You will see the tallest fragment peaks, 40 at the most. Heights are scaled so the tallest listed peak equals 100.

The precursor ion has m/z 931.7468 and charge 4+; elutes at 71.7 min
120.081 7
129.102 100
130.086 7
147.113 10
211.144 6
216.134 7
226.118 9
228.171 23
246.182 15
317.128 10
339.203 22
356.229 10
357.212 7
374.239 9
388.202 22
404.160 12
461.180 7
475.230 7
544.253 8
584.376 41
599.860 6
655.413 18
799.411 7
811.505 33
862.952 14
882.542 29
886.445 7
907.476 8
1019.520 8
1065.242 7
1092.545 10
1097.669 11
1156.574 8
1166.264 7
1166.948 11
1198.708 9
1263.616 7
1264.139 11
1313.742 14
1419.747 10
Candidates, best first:
  VKC[+57.0215]SGPGLSPGMVRANLPQSFQVDTSKAGVAPLQVK, 99%
Modified residues: carbamidomethylation on C3
Chemical formula: C162H271N47O49S2
Error: -0.5 ppm
Intensity explained: 83%
From protein: Filamin-A (FLNA, P21333)
Location: 1451-1486
Species: Homo sapiens
Measured neutral mass: 3722.958 Da
Order taken from the database: V1-K2, G5-L8, P10-L17, P18-F21, S26-K27, G29-V30, P32-L33
Explained peaks: 120.081 immonium F, 129.102 y1-H2O, 130.086 y1-NH3, 147.113 y1, 211.144 b2-NH3, 216.134 internal-SK, 226.118 internal-PQ, 228.171 b2, 246.182 y2, 339.203 internal-LPQ, 356.229 y3-H2O, 357.212 y3-NH3, 374.239 y3, 388.202 b3, 475.230 b4, 584.376 y5, 599.860 y12++, 655.413 y6, 799.411 b8, 811.505 y8, 862.952 b17++, 882.542 y9, 886.445 b9, 1092.545 b21++, 1097.669 y11, 1156.574 b22++, 1166.264 y34+++, 1198.708 y12, 1313.742 y13

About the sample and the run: The sample under study is from Homo sapiens. Experimental condition: clinical group: histologically normal; time: adult; material: gallbladder; extract: basic reversed-phase peptide fractionation; method: basic reversed-phase fractionation, LTQ Orbitrap Elite; fraction: 02. Digestion: trypsin. Fragmentation = HCD.